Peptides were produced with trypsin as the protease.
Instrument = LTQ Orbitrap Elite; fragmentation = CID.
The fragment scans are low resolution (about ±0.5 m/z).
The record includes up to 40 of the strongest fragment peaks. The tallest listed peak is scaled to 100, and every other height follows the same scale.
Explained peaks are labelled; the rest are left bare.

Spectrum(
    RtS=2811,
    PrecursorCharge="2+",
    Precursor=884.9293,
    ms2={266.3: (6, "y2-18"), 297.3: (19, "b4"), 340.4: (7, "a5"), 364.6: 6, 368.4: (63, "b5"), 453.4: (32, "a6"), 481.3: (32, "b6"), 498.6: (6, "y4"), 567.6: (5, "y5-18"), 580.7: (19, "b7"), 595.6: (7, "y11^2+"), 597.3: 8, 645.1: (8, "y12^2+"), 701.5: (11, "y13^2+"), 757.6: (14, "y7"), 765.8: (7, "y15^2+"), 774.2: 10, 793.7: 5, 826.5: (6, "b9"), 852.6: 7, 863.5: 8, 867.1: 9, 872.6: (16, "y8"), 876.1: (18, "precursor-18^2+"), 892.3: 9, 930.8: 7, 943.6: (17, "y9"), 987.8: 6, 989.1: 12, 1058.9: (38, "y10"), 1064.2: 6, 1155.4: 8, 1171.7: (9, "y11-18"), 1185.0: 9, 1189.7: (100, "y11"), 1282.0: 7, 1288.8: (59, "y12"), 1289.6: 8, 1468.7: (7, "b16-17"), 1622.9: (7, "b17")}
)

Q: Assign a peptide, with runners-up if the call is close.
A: (-17.03)-QAGGAIVMDADATSTLHK
Confidence: secure

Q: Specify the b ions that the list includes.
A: b4, b5, b6, b7, b9 and b17.

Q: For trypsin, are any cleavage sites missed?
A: None.